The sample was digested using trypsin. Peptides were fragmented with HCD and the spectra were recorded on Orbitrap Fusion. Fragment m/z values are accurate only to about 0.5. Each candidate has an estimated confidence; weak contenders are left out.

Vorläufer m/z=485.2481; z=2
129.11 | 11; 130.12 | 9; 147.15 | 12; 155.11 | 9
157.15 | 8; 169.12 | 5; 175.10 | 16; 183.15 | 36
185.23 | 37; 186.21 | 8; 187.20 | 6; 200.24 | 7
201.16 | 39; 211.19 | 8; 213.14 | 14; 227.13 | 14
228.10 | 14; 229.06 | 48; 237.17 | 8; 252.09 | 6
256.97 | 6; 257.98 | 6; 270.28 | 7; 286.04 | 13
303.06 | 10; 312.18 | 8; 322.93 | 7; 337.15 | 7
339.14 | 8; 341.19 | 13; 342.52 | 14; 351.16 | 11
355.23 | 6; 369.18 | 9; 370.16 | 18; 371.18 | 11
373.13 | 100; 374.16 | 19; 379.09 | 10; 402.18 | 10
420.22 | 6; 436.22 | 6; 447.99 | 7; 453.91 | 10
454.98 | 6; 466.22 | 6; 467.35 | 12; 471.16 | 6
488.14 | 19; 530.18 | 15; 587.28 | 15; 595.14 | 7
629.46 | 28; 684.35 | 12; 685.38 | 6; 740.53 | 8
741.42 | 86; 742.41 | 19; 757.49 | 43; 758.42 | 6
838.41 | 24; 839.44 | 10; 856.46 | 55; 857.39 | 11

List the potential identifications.
IDGPVDPEK
Match probability: 0.99
Next best: -

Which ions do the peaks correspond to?
129.11 y1-H2O
147.15 y1
201.16 a2
211.19 b2-H2O
229.06 b2
286.04 b3
373.13 y3
374.16 y3 M+1
471.16 y4-NH3
488.14 y4
587.28 y5
684.35 y6
685.38 y6 M+1
741.42 y7
742.41 y7 M+1
838.41 y8-H2O
839.44 y8-H2O M+1
856.46 y8
857.39 y8 M+1

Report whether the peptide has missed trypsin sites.
None were missed.